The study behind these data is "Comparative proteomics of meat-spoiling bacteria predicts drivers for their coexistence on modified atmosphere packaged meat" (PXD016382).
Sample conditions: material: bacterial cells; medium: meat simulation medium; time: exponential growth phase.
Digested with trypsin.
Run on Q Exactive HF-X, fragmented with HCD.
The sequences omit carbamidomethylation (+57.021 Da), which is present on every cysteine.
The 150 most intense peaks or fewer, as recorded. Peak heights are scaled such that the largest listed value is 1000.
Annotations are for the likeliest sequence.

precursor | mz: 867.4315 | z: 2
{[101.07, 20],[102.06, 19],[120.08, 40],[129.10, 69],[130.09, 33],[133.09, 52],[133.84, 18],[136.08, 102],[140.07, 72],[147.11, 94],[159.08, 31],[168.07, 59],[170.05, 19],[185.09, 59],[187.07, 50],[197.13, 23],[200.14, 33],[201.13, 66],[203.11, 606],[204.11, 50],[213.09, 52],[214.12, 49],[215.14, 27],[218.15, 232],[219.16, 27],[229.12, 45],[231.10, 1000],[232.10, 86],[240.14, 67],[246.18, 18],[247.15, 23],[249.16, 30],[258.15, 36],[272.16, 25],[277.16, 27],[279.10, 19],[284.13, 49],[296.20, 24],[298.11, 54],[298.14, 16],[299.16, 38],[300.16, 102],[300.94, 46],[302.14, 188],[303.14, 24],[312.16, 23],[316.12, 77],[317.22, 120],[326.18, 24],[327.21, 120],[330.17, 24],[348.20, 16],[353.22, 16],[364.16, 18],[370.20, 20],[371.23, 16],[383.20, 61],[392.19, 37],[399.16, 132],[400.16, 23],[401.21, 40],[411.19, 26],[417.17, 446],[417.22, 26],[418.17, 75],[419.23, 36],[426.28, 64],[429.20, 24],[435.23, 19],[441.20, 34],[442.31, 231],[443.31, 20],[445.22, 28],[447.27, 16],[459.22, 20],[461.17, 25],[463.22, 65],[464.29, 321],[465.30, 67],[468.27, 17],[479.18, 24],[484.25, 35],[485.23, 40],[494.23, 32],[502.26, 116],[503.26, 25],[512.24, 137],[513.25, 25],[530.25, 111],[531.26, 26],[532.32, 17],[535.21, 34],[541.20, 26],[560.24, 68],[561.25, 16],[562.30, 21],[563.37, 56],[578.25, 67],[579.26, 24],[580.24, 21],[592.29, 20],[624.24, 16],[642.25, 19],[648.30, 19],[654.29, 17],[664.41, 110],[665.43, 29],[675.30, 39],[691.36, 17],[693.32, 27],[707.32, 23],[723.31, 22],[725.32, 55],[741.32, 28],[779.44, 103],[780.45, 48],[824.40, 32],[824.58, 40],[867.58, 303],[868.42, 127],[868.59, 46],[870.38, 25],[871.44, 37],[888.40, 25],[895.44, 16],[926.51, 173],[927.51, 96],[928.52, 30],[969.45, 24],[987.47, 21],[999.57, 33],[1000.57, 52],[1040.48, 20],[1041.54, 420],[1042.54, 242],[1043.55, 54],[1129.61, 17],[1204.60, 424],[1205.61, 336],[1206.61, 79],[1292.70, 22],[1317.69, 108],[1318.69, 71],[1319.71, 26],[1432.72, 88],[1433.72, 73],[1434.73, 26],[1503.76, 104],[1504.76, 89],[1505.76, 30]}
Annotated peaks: y1 +K 147.11, y2 +A 218.15, y3 +V 317.22, y4 +F 464.29, y5 +V 563.37, y6 +T 664.41, y7 +D 779.44, y8 +F 926.51, y9 +D 1041.54, y10 +Y 1204.60, y11 +L 1317.69, y12 +D 1432.72, y13 +A 1503.76, b2 +TE 231.10, b3 +A 302.14, b4 +D 417.17, b5 +L 530.25, b6 +Y 693.32, y1-18 129.10, y1-17 130.09, y2-18 200.14, y2-17 201.13, y4-17 447.27, b2-18 213.09, b3-18 284.13, b4-18 399.16, b5-18 512.24, b6-18 675.30, a2 203.11, a5 502.26, internal AD-28 159.08, internal AD 187.07, internal DL 229.12, internal VF 247.15, internal LY-28 249.16, internal LY 277.16, internal YD 279.10, internal EAD-18 298.11, internal ADL 300.16, internal EAD 316.12, internal TVF 348.20, internal FDT 364.16, internal DLY 392.19, internal EADL 429.20, internal ADLY 463.22, internal DFDT 479.18, internal YDFD 541.20, imm E 102.06, imm F 120.08, imm Y 136.08, a2 M+1 204.11, y2 M+1 219.16, b2 M+1 232.10, b3 M+1 303.14, b4-18 M+1 400.16, b4 M+1 418.17, y4 M+1 465.30, a5 M+1 503.26, b5-18 M+1 513.25, b5 M+1 531.26, y7 M+1 780.45, y8 M+1 927.51, y8 M+2 928.52, y9 M+1 1042.54, y9 M+2 1043.55, y10 M+1 1205.61, y10 M+2 1206.61, y11 M+1 1318.69, y11 M+2 1319.71, y12 M+1 1433.72, y12 M+2 1434.73, y13 M+1 1504.76, y13 M+2 1505.76
Possible identities:
- TEADLYDFDTVFVAK	near certain, 99%
PTMs: none
Precursor error: +16.6 ppm
Share of listed intensity explained: 72%
Backbone bonds with an ion: 13 of 14
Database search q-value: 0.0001
Protein's organism: Brochothrix thermosphacta
Precursor neutral mass: 1732.848 Da
Residues the ladder does not order: T1-E2